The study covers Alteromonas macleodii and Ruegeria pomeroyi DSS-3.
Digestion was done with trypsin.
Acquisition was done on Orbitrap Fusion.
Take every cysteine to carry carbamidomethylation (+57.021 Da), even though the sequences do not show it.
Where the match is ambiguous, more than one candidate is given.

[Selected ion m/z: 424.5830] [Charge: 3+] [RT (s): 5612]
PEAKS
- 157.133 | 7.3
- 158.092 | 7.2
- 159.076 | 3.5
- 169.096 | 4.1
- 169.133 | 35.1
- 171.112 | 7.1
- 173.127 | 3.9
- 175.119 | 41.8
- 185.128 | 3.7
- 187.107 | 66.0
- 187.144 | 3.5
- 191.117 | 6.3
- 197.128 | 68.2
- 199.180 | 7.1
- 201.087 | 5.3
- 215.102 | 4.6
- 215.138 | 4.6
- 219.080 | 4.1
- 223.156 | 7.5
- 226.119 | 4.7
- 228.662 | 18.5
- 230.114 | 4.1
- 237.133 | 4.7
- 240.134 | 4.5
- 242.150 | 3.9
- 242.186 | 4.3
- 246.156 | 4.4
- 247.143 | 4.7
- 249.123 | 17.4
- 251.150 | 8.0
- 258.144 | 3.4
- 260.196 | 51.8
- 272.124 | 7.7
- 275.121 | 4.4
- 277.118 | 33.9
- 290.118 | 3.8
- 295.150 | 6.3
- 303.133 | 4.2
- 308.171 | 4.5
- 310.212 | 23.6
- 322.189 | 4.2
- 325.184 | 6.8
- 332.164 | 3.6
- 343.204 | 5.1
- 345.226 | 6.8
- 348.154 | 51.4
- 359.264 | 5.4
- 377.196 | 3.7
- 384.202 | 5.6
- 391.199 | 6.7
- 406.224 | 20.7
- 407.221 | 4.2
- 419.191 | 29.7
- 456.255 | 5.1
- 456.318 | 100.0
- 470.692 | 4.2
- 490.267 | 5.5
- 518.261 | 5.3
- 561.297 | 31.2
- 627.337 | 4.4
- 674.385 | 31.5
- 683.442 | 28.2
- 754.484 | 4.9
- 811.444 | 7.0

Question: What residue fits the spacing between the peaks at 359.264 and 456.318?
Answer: The peaks are 97.054 apart, matching proline (P) with residue mass 97.053.

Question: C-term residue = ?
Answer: Lysine (K).

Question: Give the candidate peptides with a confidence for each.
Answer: FEAAVAGGIPVIK
Certainty: 99%

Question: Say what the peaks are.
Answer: 456.318 (y4) | 260.196 (y2) | 348.154 (b3) | 277.118 (b2) | 419.191 (b4) | 683.442 (y7) | 310.212 (int. IPV) | 228.662 (y4++) | 249.123 (a2) | 272.124 (int. EAA) | 325.184 (int. GGIP) | 391.199 (a4) | 490.267 (a5) | 359.264 (y3) | 518.261 (b5) | 754.484 (y8) | 242.186 (y2-H2O) | 242.150 (int. AAV)

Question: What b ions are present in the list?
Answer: b2, b3, b4 and b5.